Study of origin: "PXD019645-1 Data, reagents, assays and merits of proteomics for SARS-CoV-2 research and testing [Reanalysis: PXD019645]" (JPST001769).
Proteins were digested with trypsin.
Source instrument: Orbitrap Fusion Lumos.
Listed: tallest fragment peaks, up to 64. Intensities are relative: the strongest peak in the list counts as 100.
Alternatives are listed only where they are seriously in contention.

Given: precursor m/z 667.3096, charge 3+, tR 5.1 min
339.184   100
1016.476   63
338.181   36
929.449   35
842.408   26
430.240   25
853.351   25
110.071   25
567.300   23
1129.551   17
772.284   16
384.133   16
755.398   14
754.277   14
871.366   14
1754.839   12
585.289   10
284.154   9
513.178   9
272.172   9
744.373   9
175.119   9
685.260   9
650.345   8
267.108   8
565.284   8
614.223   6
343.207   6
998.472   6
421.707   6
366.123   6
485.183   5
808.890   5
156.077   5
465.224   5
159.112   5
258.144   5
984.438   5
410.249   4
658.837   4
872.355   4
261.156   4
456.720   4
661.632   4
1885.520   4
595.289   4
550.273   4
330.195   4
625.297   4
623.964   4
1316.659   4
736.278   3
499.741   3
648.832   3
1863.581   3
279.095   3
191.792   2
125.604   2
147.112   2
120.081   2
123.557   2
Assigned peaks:
mz,ion
175.119,y1
272.172,y2
343.207,y3
430.240,y4
567.300,y5
284.154,y5++
842.408,y8
421.707,y8++
929.449,y9
465.224,y9++
1016.476,y10
1129.551,y11
565.284,y11++
744.373,y15++
808.890,y16++
585.289,y17+++
384.133,b3
513.178,b4
614.223,b5
685.260,b6
772.284,b7
871.366,b8
984.438,b9
550.273,y5-NH3
650.345,y6-H2O
456.720,y9-NH3++
998.472,y10-H2O
499.741,y10-H2O++
366.123,b3-H2O
754.277,b7-H2O
853.351,b8-H2O
485.183,a4
661.632,precursor-NH3+++
258.144,ASV internal
267.108,HE internal
110.071,H immonium
Match: MDHETASVLSSSSTHSAPR, probability 0.99
Modifications: none | Molecular formula: C80H130N26O32S | Share of listed intensity explained: 66% | Backbone bonds with an ion: 15 of 18 | Precursor neutral mass: 1998.907 Da